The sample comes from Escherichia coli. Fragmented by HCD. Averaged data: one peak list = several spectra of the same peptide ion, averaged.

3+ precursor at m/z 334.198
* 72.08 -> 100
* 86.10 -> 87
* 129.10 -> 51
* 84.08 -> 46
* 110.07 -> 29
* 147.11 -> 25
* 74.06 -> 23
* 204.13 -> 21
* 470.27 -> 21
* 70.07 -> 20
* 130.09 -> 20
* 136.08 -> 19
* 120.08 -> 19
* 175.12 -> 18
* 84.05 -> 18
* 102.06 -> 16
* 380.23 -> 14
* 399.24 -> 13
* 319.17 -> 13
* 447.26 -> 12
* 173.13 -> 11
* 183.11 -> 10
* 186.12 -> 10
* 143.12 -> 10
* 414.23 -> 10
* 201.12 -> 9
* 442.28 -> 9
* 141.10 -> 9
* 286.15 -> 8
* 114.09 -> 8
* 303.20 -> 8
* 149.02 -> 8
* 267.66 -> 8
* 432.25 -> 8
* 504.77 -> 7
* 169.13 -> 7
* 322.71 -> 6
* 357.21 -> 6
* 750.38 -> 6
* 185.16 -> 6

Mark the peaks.
mz,ion
147.11,y1
74.06,y1^2+
204.13,y2
303.20,y3
432.25,y4
286.15,b2
399.24,b3
470.27,b4
129.10,y1-18
130.09,y1-17
186.12,y2-18
414.23,y4-18
442.28,a4
72.08,immonium V
84.05,immonium E-18
84.08,immonium K-17
86.10,immonium L/I
102.06,immonium E

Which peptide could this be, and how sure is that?
RELAVEVGK
Estimated confidence: 99%
Other candidates: none

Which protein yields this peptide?
Bifunctional chorismate mutase/prephenate dehydratase (pheA, P0A9J8), residues 29 to 37.